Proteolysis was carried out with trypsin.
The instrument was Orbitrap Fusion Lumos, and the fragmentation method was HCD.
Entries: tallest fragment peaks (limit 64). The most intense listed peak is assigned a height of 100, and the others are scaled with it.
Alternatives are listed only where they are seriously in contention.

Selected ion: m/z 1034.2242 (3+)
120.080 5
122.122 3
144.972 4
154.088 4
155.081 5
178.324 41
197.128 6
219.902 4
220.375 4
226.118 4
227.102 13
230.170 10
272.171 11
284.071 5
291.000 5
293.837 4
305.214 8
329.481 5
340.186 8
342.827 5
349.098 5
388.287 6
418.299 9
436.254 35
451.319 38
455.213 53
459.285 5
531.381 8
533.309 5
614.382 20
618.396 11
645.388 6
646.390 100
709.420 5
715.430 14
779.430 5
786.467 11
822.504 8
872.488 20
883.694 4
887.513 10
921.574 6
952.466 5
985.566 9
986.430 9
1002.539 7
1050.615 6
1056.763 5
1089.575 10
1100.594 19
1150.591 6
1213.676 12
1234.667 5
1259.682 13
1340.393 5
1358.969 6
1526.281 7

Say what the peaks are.
  646.390 b3
  455.213 int. PELD
  451.319 y1
  436.254 b1
  614.382 y2
  872.488 b5
  1100.594 b7
  715.430 y3
  227.102 int. PE
  1259.682 y9
  1213.676 b8
  786.467 y4
  618.396 a3
  1089.575 y7
  887.513 y5
  985.566 b6
  305.214 whole tag
  340.186 int. IPE
  1002.539 y6
  533.309 b2

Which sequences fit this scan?
[+304.2071]-MPIPELDLSELEGLGLSDTATYK[+304.2071]
Match confidence: 0.99